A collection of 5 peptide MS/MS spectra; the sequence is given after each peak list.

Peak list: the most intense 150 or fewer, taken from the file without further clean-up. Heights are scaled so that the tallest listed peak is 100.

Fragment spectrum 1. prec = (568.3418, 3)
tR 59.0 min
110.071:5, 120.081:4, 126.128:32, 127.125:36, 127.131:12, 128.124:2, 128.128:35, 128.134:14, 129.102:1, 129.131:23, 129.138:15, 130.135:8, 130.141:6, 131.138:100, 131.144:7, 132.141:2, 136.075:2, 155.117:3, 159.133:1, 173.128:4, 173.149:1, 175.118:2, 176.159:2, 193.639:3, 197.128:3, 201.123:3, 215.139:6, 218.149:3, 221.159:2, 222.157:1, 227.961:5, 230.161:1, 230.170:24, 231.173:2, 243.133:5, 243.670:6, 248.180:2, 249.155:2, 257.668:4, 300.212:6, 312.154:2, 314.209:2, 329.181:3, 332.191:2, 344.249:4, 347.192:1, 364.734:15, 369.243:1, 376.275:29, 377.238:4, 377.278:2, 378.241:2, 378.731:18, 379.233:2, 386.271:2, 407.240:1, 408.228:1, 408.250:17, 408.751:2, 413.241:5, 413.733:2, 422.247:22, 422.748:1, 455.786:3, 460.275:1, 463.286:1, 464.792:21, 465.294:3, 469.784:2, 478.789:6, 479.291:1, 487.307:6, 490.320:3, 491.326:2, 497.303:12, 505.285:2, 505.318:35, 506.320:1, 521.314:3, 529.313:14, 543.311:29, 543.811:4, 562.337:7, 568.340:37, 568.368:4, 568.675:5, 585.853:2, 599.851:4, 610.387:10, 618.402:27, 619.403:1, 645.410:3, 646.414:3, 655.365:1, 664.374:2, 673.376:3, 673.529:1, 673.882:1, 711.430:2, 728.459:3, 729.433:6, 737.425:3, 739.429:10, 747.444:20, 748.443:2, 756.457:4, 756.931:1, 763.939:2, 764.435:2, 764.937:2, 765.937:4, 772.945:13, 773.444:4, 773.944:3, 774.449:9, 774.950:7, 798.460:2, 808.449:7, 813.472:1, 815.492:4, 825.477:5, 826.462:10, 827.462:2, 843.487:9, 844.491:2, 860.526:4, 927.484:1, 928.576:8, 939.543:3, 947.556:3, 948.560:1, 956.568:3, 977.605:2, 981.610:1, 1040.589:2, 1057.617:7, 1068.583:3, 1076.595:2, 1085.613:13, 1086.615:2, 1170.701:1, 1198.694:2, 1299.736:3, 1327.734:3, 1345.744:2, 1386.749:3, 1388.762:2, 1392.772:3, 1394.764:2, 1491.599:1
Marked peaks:
376.28 y1 +K[TMT6plex]
505.32 y2 +E
618.40 y3 +L
747.44 y4 +E
860.53 y5 +L
947.56 y6 +S
1076.60 y7 +E
386.27 b1 +[TMT6plex]-R
193.64 b1²⁺
257.67 b2²⁺ +Q
314.21 b3²⁺ +L
756.46 b4 +E
378.73 b4²⁺
843.49 b5 +S
422.25 b5²⁺
956.57 b6 +L
478.79 b6²⁺
1085.61 b7 +E
543.31 b7²⁺
1198.69 b8 +L
599.85 b8²⁺
1327.73 b9 +E
664.37 b9²⁺
487.31 y2-H2O
729.43 y4-H2O
1299.74 y9-H2O
497.30 b2-NH3
249.16 b2-NH3²⁺
610.39 b3-NH3
739.43 b4-NH3
825.48 b5-H2O
826.46 b5-NH3
413.24 b5-H2O²⁺
413.73 b5-NH3²⁺
939.54 b6-NH3
469.78 b6-H2O²⁺
1068.58 b7-NH3
655.37 b9-H2O²⁺
728.46 a4
815.49 a5
928.58 a6
1057.62 a7
1170.70 a8
562.34 parent-H2O³⁺
568.34 parent³⁺
173.13 int. SL-CO
201.12 int. SL
215.14 int. LE-CO
243.13 int. LE
230.17 whole tag
126.13 tag reporter
127.13 tag reporter
127.13 tag reporter
128.12 tag reporter
128.13 tag reporter
128.13 tag reporter
129.13 tag reporter
129.14 tag reporter
130.14 tag reporter
130.14 tag reporter
131.14 tag reporter
131.14 tag reporter
132.14 tag reporter isotope
231.17 whole tag isotope
377.28 y1 isotope
379.23 b4²⁺ isotope
422.75 b5²⁺ isotope
479.29 b6²⁺ isotope
506.32 y2 isotope
543.81 b7²⁺ isotope
568.68 parent³⁺ isotope
619.40 y3 isotope
748.44 y4 isotope
827.46 b5-NH3 isotope
844.49 b5 isotope
948.56 y6 isotope
1086.62 b7 isotope
Suggested sequence: [TMT6plex]-RQLESLELEK[TMT6plex]
ID confidence: confident, 99%
Explained intensity: 75% | Source protein: Restin homolog (CLIP-190, Q9VJE5)

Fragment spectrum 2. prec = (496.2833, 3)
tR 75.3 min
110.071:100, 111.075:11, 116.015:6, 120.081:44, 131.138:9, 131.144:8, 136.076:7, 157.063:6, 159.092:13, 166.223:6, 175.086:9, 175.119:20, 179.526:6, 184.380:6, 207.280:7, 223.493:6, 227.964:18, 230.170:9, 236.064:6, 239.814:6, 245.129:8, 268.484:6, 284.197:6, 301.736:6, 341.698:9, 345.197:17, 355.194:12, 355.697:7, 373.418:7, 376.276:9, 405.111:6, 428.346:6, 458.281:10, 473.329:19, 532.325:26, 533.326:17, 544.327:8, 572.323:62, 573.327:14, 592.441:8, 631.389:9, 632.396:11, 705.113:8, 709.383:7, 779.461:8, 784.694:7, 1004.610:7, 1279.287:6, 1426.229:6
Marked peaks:
175.12 y1 +R
532.33 y4 +PFL
631.39 y5 +V
345.20 b1 +[TMT6plex]-D
458.28 b2 +I
572.32 b3 +N
709.38 b4 +H
355.19 b4²⁺
544.33 a3
245.13 int. PF
110.07 immonium H
120.08 immonium F
230.17 whole tag
131.14 tag reporter
131.14 tag reporter
111.08 immonium H isotope
355.70 b4²⁺ isotope
533.33 y4 isotope
573.33 b3 isotope
Suggested sequence: [TMT6plex]-DINHFVPFLR
ID confidence: confident, 99%
Explained intensity: 63% | Source protein: Transcription termination factor, mitochondrial (mTTF, Q9V3F3)

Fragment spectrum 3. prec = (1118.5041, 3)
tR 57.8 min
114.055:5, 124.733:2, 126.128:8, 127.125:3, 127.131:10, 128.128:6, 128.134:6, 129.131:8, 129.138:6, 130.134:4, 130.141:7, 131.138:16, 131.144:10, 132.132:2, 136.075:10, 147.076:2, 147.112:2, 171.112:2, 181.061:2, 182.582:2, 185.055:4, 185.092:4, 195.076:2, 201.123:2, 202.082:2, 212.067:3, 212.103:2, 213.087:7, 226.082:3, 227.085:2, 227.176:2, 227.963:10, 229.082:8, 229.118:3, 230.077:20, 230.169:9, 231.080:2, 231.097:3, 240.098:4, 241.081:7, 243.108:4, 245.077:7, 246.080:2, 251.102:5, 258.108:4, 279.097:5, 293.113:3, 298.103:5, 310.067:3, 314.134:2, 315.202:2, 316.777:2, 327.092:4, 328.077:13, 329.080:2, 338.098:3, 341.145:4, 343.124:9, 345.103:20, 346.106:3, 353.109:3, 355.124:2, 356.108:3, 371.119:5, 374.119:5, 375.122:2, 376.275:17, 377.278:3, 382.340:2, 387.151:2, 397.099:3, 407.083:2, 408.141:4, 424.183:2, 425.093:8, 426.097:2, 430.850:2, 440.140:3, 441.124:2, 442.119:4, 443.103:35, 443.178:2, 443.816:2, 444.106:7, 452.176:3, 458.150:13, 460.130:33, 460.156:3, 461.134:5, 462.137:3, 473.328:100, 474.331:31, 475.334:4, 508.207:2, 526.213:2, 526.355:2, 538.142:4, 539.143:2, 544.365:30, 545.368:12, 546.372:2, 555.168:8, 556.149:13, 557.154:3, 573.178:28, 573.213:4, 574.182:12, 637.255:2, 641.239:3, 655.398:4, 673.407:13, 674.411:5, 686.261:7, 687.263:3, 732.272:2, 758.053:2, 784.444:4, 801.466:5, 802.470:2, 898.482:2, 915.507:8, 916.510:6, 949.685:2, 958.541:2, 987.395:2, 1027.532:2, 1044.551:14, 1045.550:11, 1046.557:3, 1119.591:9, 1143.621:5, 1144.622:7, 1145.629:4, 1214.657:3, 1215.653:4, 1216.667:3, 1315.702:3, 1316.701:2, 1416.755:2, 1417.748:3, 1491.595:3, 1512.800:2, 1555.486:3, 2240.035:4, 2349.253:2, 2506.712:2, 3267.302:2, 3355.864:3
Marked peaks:
376.28 y1 +K[TMT6plex]
473.33 y2 +P
544.37 y3 +A
673.41 y4 +E
801.47 y5 +Q
915.51 y6 +N
1044.55 y7 +E
1143.62 y8 +V
1214.66 y9 +A
1315.70 y10 +T
1416.76 y11 +T
114.06 b1 +[Acetyl]-A
229.08 b2 +D
343.12 b3 +N
458.15 b4 +D
573.18 b5 +D
686.26 b6 +L
526.36 y3-H2O
655.40 y4-H2O
784.44 y5-NH3
898.48 y6-NH3
1027.53 y7-NH3
440.14 b4-H2O
441.12 b4-NH3
555.17 b5-H2O
556.15 b5-NH3
171.11 int. AV
201.12 int. DL-CO
202.08 int. DN-CO
213.09 int. TE-H2O
227.18 int. LL
229.12 int. DL
230.08 int. DN
231.10 int. TE
240.10 int. EQ-H2O
243.11 int. NQ
245.08 int. ED
251.10 int. DY-CO
258.11 int. EQ
279.10 int. DY
293.11 int. YE
345.10 int. DND
356.11 int. EDE-H2O
374.12 int. EDE
387.15 int. EEQ
408.14 int. DYE
460.13 int. DNDD
136.08 immonium Y
230.17 whole tag
126.13 tag reporter
127.13 tag reporter
127.13 tag reporter
128.13 tag reporter
128.13 tag reporter
129.13 tag reporter
129.14 tag reporter
130.13 tag reporter
130.14 tag reporter
131.14 tag reporter
131.14 tag reporter
231.08 int. DN isotope
246.08 int. ED isotope
346.11 int. DND isotope
375.12 int. EDE isotope
377.28 y1 isotope
461.13 int. DNDD isotope
462.14 int. DNDD 2nd isotope
474.33 y2 isotope
475.33 y2 2nd isotope
545.37 y3 isotope
546.37 y3 2nd isotope
557.15 b5-NH3 isotope
574.18 b5 isotope
674.41 y4 isotope
687.26 b6 isotope
802.47 y5 isotope
916.51 y6 isotope
1045.55 y7 isotope
1046.56 y7 2nd isotope
1215.65 y9 isotope
1216.67 y9 2nd isotope
1316.70 y10 isotope
1417.75 y11 isotope
Suggested sequence: [Acetyl]-ADNDDLLDYEDEEQTETTAVENQEAPK[TMT6plex]
ID confidence: confident, 99%
Explained intensity: 74% | Source protein: ATP-dependent RNA helicase WM6 (Hel25E, Q27268)

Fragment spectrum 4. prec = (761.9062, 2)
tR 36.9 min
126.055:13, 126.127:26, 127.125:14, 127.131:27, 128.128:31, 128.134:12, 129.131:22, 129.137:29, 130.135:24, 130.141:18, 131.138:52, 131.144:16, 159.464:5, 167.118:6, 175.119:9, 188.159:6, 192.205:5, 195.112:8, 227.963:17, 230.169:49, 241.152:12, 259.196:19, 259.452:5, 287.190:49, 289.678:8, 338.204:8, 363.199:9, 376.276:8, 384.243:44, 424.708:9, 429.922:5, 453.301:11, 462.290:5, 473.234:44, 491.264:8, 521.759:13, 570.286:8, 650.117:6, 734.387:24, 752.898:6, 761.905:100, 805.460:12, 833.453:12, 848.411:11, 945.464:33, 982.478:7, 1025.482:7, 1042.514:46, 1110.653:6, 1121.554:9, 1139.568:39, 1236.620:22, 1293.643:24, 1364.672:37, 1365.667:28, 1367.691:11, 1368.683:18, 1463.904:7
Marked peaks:
175.12 y1 +R
363.20 y3 +ST
848.41 y8
424.71 y8²⁺
945.46 y9 +P
473.23 y9²⁺
1042.51 y10 +P
521.76 y10²⁺
1139.57 y11 +P
570.29 y11²⁺
1236.62 y12 +P
287.19 b1 +[TMT6plex]-G
384.24 b2 +P
1025.48 y10-NH3
1121.55 y11-H2O
259.20 a1
453.30 a3
752.90 parent-H2O²⁺
761.91 parent²⁺
167.12 int. PP-CO
195.11 int. PP
230.17 whole tag
126.13 tag reporter
127.13 tag reporter
127.13 tag reporter
128.13 tag reporter
128.13 tag reporter
129.13 tag reporter
129.14 tag reporter
130.14 tag reporter
130.14 tag reporter
131.14 tag reporter
131.14 tag reporter
Suggested sequence: [TMT6plex]-GPPPPPTASESTR
ID confidence: confident, 99%
Explained intensity: 73%

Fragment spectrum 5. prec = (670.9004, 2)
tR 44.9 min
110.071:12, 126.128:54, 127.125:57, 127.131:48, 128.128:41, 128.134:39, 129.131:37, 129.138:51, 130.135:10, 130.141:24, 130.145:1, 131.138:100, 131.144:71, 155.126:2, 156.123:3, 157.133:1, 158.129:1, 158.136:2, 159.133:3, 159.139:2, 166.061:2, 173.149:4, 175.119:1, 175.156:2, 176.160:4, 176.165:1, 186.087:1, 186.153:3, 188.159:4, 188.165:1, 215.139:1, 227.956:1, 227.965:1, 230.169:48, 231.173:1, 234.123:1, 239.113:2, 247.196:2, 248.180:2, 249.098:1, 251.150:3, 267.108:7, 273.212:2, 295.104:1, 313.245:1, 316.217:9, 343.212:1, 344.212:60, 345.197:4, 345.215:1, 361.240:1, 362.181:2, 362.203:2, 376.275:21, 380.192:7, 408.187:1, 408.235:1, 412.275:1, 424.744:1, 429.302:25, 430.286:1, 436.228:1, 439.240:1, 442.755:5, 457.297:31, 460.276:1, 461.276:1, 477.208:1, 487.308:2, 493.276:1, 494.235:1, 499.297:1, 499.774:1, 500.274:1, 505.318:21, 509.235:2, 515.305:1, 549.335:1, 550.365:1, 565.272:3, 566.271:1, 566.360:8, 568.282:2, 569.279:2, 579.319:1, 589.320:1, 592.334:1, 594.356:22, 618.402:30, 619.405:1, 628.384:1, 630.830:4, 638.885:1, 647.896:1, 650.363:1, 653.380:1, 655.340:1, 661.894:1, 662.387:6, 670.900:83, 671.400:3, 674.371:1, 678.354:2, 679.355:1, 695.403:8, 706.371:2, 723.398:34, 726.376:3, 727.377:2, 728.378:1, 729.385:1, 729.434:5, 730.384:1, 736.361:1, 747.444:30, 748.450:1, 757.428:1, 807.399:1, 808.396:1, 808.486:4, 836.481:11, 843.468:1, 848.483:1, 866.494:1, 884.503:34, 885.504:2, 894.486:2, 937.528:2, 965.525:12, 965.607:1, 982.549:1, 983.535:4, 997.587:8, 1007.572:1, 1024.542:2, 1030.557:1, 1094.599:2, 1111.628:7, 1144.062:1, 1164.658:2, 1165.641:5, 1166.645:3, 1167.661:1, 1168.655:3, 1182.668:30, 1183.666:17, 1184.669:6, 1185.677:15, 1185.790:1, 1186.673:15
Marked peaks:
376.28 y1 +K[TMT6plex]
505.32 y2 +E
618.40 y3 +I
747.44 y4 +E
884.50 y5 +H
442.76 y5²⁺
997.59 y6 +I
499.30 y6²⁺
344.21 b1 +[TMT6plex]-N
457.30 b2 +I
594.36 b3 +H
723.40 b4 +E
362.20 b4²⁺
836.48 b5 +I
965.53 b6 +E
487.31 y2-H2O
729.43 y4-H2O
866.49 y5-H2O
706.37 b4-NH3
316.22 a1
429.30 a2
566.36 a3
695.40 a4
808.49 a5
937.53 a6
661.89 parent-H2O²⁺
662.39 parent-NH3²⁺
670.90 parent²⁺
239.11 int. HE-CO
249.10 int. HE-H2O
251.15 int. IH
267.11 int. HE
362.18 int. IHE-H2O
380.19 int. IHE
493.28 int. IHEI
509.24 int. HEIE
110.07 immonium H
230.17 whole tag
126.13 tag reporter
127.13 tag reporter
127.13 tag reporter
128.13 tag reporter
128.13 tag reporter
129.13 tag reporter
129.14 tag reporter
130.14 tag reporter
130.14 tag reporter
130.15 tag reporter
131.14 tag reporter
131.14 tag reporter
231.17 whole tag isotope
345.22 b1 isotope
619.41 y3 isotope
671.40 parent²⁺ isotope
748.45 y4 isotope
885.50 y5 isotope
Suggested sequence: [TMT6plex]-NIHEIEK[TMT6plex]
ID confidence: confident, 99%
Explained intensity: 83%

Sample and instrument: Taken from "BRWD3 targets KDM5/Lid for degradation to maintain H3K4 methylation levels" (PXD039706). Organism: Drosophila melanogaster. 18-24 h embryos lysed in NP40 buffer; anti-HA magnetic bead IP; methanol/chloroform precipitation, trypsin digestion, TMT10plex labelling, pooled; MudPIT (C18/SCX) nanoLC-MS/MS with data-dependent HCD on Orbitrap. Sample details: material: embryos; time: 18-24 h after egg laying; extract: anti-HA immunoprecipitation; mixed conditions: BRWD3-HA IP and Oregon-R control IP, 3 replicates each. Enzymatic digestion was performed using trypsin. Mass spectrometer Orbitrap Fusion, fragmentation HCD.